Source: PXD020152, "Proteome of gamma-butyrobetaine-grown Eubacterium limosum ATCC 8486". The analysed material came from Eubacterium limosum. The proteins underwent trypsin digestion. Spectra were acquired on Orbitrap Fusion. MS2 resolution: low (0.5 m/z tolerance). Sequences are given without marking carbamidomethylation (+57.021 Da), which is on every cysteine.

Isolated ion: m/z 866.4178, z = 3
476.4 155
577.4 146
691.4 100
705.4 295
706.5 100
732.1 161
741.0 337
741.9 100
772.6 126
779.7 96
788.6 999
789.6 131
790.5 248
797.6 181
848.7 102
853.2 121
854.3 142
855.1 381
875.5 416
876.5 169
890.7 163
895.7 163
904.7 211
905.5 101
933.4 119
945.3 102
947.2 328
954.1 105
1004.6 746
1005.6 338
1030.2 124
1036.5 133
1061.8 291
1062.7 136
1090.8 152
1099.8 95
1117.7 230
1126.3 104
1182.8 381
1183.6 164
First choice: EAAQYQVDMTQNTIEGIQTEISK [almost certain, 99%]
Modifications: none | Formula: C109H177N29O42S | Intensity explained: 77% | Backbone bonds with an ion: 13 of 22 | Neutral mass: 2596.232 Da | Residues the ladder does not order: E1-Q4, Y5-Q6, D8-M9, T10-T13, S22-K23
What each peak is: y4 at 476.4 | y5 at 577.4 | b6 at 691.4 | y6 at 705.4 | y6 iso1 at 706.5 | b13-H2O²⁺ at 732.1 | b13²⁺ at 741.0 | b14-H2O²⁺ at 788.6 | b7 at 790.5 | b14²⁺ at 797.6 | b15-H2O²⁺ at 853.2 | y8 at 875.5 | y8 iso1 at 876.5 | b16²⁺ at 890.7 | y16-H2O²⁺ at 895.7 | y16²⁺ at 904.7 | b17²⁺ at 947.2 | y17²⁺ at 954.1 | y9 at 1004.6 | y9 iso1 at 1005.6 | b9 at 1036.5 | b19²⁺ at 1061.8 | y19²⁺ at 1099.8 | y10 at 1117.7 | b20²⁺ at 1126.3 | b21²⁺ at 1182.8